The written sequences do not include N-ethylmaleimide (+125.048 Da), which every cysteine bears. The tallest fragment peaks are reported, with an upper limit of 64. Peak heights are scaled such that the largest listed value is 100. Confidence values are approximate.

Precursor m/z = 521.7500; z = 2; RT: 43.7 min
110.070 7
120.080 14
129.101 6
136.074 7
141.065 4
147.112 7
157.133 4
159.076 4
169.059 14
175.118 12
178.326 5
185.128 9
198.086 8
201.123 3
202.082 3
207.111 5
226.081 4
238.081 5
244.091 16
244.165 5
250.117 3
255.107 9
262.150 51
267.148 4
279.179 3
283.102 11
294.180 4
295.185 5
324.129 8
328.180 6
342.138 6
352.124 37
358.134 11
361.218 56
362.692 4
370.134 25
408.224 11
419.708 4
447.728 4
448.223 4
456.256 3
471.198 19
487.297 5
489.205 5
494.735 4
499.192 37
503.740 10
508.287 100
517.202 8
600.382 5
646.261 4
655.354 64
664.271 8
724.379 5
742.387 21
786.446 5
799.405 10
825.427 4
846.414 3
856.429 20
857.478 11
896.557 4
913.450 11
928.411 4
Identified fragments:
175.118 → y(1)
262.150 → y(2)
361.218 → y(3)
508.287 → y(4)
655.354 → y(5)
328.180 → y(5)²⁺
742.387 → y(6)
799.405 → y(7)
856.429 → y(8)
913.450 → y(9)
244.091 → b(3)
724.379 → y(6)-H2O
362.692 → y(6)-H2O²⁺
419.708 → y(8)-H2O²⁺
448.223 → y(9)-H2O²⁺
169.059 → b(2)-H2O
226.081 → b(3)-H2O
283.102 → b(4)-H2O
370.134 → b(5)-H2O
517.202 → b(6)-H2O
664.271 → b(7)-H2O
159.076 → a(2)
202.082 → int GGS
120.080 → Imm-F
Top candidate: EGGGSFFVSR
Confidence: 99%
PTMs: none; Monoisotopic mass: 1041.4880 Da; Precursor mass error: -2.4 ppm; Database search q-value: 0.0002; Neutral mass: 1041.485 Da; Stretches of unproven order: none

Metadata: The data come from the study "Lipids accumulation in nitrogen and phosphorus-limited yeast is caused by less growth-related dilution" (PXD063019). Species listed for the study: Yarrowia lipolytica and Rhodotorula toruloides. Conditions of this sample: strain: IFO0880; material: cells; method: label-free data-dependent acquisition, Orbitrap Fusion Lumos. Enzyme: trypsin. Fragmentation = HCD.